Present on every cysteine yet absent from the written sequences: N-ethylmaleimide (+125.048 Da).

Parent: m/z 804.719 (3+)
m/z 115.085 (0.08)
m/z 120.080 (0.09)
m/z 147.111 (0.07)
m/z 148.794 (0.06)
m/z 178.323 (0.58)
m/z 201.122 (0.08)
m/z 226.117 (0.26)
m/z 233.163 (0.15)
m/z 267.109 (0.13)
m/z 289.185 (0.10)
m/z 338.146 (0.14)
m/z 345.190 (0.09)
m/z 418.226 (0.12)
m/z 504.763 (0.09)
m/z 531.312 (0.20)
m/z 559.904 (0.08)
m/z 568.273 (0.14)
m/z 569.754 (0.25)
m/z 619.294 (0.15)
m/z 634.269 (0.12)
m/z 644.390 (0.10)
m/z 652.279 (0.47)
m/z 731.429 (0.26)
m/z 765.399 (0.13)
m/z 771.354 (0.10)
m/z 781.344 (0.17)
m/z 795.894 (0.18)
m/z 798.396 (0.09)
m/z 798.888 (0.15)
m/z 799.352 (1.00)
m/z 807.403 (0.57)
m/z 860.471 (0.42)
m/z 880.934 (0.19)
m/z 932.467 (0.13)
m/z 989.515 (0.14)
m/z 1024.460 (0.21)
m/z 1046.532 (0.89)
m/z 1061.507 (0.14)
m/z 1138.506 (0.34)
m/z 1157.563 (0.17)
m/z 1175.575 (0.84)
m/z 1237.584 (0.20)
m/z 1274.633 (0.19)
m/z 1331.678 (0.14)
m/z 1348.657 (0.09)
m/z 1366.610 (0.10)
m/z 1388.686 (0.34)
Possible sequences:
* EHAWQFPQGGVEGEESLLEAAK - tentative, 60%
* EHAWQFPQGGVEGEESLIEAAK - doubtful, 35%
Neutral mass: 2411.135 Da
Interpreted peaks for the leading candidate:
147.11  y1
289.19  y3
418.23  y4
531.31  y5
644.39  y6
731.43  y7
860.47  y8
989.52  y9
1046.53  y10
1175.58  y11
1274.63  y12
1331.68  y13
1388.69  y14
807.40  y16++
880.93  y17++
267.11  b2
338.15  b3
652.28  b5
799.35  b6
1024.46  b8
1138.51  b10
569.75  b10++
1237.58  b11
619.29  b11++
1366.61  b12
201.12  y2-NH3
1157.56  y11-H2O
798.40  y16-H2O++
798.89  y16-NH3++
634.27  b5-H2O
781.34  b6-H2O
771.35  a6
226.12  internal-PQ
568.27  internal-PQGGVE
120.08  immonium F

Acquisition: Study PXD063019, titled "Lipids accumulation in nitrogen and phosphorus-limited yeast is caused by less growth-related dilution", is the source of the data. The study covers Yarrowia lipolytica and Rhodotorula toruloides. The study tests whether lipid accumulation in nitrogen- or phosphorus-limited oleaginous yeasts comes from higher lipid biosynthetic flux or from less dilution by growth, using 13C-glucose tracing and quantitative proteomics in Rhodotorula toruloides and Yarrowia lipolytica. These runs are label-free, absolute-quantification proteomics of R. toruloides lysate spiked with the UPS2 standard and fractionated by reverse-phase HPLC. Recorded for this sample: strain: IFO0880; material: cells; method: label-free data-dependent acquisition, Orbitrap Fusion Lumos. The protein sample was treated with trypsin for digestion. For these spectra the fragmentation method was HCD.